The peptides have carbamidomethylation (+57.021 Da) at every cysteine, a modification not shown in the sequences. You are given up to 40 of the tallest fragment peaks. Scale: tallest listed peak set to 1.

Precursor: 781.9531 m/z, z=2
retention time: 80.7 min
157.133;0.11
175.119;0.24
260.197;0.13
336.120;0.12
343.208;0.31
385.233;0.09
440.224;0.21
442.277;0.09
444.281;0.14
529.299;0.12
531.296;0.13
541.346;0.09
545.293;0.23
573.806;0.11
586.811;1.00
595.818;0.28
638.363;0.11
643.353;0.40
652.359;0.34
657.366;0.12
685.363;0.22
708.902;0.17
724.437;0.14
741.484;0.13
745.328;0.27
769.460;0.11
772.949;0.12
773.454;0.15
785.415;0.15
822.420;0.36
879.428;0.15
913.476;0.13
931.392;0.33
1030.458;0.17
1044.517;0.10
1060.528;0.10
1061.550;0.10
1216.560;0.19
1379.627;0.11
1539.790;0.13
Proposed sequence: DRTQAIHGPLTLLK, almost certain
Theoretical neutral mass: 1561.8940 Da | Precursor error: -1.5 ppm | Matched intensity: 52% | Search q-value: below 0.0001 | Species: Ruegeria pomeroyi | Residues whose order the peaks leave open: R2-I6, P9-L10
Annotated peaks:
y(2) 260.20
b(8)^2+ 440.22
b(10)^2+ 545.29
b(11)-H2O^2+ 586.81
b(11)^2+ 595.82
b(12)-H2O^2+ 643.35
b(12)^2+ 652.36
a(6) 657.37
b(6) 685.36
b(13)^2+ 708.90
y(13)^2+ 724.44
y(7) 741.48
p-H2O^2+ 772.95
p-H2O^2+ M+1 773.45
b(7) 822.42
Probable second peptide in the scan: ALYGDMQEDVVPAR (2+, m/z 782.37): y(1) 175.12, y(3) 343.21, y(4) 442.28, y(5) 541.35, y(7) 785.42, y(8) 913.48, y(9) 1044.52, y(11) 1216.56, y(12) 1379.63

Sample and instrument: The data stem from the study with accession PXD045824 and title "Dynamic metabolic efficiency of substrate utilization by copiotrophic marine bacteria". Species listed for the study: Alteromonas macleodii and Ruegeria pomeroyi DSS-3. Sample conditions: strain: DSS-3; material: cells; medium: acetate. The digesting enzyme was trypsin. Acquisition was done on Orbitrap Fusion.